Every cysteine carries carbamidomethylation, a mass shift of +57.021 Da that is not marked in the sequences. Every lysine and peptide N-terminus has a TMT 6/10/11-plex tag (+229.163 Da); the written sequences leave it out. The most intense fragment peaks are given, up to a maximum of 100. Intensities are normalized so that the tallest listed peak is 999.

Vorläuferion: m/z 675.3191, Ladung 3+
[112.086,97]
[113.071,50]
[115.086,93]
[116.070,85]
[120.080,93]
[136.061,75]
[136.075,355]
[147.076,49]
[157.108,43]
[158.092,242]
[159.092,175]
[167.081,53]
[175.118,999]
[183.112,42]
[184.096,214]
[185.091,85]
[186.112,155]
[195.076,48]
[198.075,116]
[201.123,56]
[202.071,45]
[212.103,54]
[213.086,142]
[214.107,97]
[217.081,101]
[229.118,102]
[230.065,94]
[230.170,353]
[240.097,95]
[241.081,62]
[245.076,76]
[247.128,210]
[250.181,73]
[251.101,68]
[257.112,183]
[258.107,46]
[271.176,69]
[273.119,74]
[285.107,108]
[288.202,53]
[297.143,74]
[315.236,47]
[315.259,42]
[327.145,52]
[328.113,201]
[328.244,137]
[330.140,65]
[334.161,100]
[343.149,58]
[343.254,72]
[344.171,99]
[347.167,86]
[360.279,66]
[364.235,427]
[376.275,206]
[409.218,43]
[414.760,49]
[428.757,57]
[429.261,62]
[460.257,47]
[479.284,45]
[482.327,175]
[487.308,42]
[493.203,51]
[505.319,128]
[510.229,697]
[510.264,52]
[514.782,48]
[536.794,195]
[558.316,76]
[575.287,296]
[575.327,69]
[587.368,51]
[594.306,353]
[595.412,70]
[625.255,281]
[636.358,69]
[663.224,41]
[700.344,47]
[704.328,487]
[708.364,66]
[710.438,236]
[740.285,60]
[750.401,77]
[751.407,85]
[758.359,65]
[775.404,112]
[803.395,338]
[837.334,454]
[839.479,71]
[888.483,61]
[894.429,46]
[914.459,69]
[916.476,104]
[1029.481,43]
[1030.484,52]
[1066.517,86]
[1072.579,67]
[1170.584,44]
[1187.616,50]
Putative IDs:
1) IRLDETDDPDDYGDR, probability 99%
PTMs: only the fixed ones; Calculated mass: 2022.9333 Da; Error: +1.1 ppm; Matched intensity: 53%; Bond coverage: 12 of 14; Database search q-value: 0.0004; Protein's organism: Homo sapiens
Peak assignments: 112.086 imm(R-NH3) | 136.075 imm(Y) | 157.108 y1-H2O | 158.092 y1-NH3 | 175.118 y1 | 185.091 DP-CO internal | 201.123 LD-CO internal | 213.086 DP internal | 217.081 TD internal | 229.118 LD internal | 230.170 intact tag | 245.076 DE internal | 250.181 b2^2+ | 273.119 y2-NH3 | 315.259 a1 | 328.113 DDP internal | 330.140 y3-NH3 | 343.254 b1 | 347.167 y3 | 364.235 b4^2+ | 428.757 b5^2+ | 429.261 b5^2+ M+1 | 479.284 b6^2+ | 482.327 b2-NH3 | 493.203 y4-NH3 | 510.229 y4 | 536.794 b7^2+ | 594.306 b8^2+ | 595.412 b3-NH3 | 625.255 y5 | 663.224 PDDYGD internal | 700.344 b10^2+ | 710.438 b4-NH3 | 740.285 y6 | 837.334 y7 | 839.479 b5-NH3 | 1072.579 b7 | 1170.584 b8-NH3 | 1187.616 b8

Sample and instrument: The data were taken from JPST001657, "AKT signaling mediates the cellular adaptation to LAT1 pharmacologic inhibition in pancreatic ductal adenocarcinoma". Organism of origin: Homo sapiens. Cell lysates digested, labelled with tandem mass tags, phosphopeptides enriched by immobilized metal affinity chromatography (stepwise elution fractions); LC-MS/MS on a Q Exactive with MS2-based TMT quantitation. Sample details: strain: MIA PaCa-2; material: cells. Enzymatic digestion was performed using trypsin. Data acquired on Q Exactive.